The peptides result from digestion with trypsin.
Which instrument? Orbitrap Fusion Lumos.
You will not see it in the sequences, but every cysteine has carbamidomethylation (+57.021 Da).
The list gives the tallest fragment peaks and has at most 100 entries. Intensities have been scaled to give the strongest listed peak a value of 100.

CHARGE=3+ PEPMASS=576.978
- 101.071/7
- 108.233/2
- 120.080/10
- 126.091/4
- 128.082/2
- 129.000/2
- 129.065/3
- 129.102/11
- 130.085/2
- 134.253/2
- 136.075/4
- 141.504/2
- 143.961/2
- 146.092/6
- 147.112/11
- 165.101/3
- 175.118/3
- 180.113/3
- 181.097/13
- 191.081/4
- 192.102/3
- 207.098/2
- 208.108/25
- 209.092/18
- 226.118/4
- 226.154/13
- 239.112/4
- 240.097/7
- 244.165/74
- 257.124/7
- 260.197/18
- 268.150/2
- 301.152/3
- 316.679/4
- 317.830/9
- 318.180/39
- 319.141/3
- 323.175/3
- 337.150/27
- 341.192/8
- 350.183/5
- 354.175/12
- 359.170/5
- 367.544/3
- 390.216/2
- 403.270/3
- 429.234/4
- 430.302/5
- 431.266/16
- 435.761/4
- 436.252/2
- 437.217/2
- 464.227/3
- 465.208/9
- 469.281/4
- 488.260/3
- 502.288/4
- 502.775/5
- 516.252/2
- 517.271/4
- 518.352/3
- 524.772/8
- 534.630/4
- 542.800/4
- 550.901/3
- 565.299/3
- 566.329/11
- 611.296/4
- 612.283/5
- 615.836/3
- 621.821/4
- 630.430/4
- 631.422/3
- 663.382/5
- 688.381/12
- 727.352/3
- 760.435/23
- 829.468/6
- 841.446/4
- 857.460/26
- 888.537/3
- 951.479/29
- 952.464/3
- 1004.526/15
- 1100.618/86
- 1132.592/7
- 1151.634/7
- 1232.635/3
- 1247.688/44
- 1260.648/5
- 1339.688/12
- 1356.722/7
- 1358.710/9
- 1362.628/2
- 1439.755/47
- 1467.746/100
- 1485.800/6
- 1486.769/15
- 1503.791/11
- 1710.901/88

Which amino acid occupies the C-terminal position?
Lysine, K.

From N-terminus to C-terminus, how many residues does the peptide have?
Number of residues: 15.

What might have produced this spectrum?
QPQQFPSRPPPPQPK
Estimated probability: 0.99

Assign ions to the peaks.
m/z 101.071: a1
m/z 120.080: immonium F
m/z 129.102: y1-H2O
m/z 130.085: y1-NH3
m/z 147.112: y1
m/z 208.108: b2-H2O
m/z 209.092: b2-NH3
m/z 226.118: b2
m/z 226.154: y2-H2O
m/z 244.165: y2
m/z 257.124: internal QQ
m/z 337.150: b3-NH3
m/z 341.192: internal PSR
m/z 354.175: b3
m/z 464.227: b4-H2O
m/z 465.208: b4-NH3
m/z 469.281: y4
m/z 488.260: internal FPSR
m/z 502.288: y9++
m/z 524.772: b9-H2O++
m/z 566.329: y5
m/z 611.296: b5-H2O
m/z 612.283: b5-NH3
m/z 615.836: y11-NH3++
m/z 621.821: b11-H2O++
m/z 663.382: y6
m/z 688.381: y12++
m/z 760.435: y7
m/z 951.479: b8-H2O
m/z 952.464: b8-NH3
m/z 1100.618: y10
m/z 1247.688: y11
m/z 1260.648: b11
m/z 1339.688: b12-H2O
m/z 1358.710: y12-NH3
m/z 1467.746: b13-H2O
m/z 1485.800: y13-H2O
m/z 1486.769: y13-NH3
m/z 1503.791: y13

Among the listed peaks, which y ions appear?
y1, y2, y4, y5, y6, y7, y9, y10, y11, y12 and y13.

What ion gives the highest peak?
The signal at m/z 1467.746 corresponds to b13-H2O, namely the first 13 residues (QPQQFPSRPPPPQ), charge 1+ after loss of water.